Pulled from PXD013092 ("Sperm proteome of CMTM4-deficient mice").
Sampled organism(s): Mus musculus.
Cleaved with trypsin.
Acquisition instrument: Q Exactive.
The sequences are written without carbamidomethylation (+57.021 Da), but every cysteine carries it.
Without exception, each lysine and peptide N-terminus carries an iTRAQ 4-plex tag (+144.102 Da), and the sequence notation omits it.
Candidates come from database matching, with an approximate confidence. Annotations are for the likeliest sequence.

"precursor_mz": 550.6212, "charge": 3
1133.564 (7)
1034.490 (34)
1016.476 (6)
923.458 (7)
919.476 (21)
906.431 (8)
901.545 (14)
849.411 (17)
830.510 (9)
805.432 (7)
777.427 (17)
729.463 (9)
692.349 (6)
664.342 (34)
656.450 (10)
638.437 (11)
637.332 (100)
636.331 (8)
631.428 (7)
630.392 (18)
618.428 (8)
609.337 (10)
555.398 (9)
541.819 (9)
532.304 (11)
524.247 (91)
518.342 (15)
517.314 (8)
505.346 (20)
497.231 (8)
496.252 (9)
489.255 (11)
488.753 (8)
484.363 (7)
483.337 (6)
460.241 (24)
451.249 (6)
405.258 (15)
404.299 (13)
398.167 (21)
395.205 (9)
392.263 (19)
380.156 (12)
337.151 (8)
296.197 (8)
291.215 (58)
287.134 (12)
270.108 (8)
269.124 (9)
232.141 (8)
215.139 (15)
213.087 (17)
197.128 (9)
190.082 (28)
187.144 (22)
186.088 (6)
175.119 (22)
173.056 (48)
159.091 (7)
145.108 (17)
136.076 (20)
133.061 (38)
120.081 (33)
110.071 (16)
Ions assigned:
* 133.061 = y1 +N
* 190.082 = y2 +G
* 232.141 = b1 +S
* 395.205 = b2 +Y
* 524.247 = b3 +E
* 637.332 = b4 +L
* 849.411 = b6 +PD
* 906.431 = b7 +G
* 1034.490 = b8 +Q
* 1133.564 = b9 +V
* 173.056 = y2-NH3
* 1016.476 = b8-H2O
* 496.252 = a3
* 609.337 = a4
* 270.108 = int. PDG
* 398.167 = int. PDGQ
* 136.076 = Y immonium
* 145.108 = cleaved tag
Likeliest peptide: SYELPDGQVITIGN, 0.99
Modified residues: only the fixed ones; Molecular formula: C70[13C]3H116N17[15N]O25; Explained intensity: 43%; Cleavages seen: 10 of 13; Specificity: one end was not made by the enzyme; Residues the ladder does not order: P5-D6, I10-I12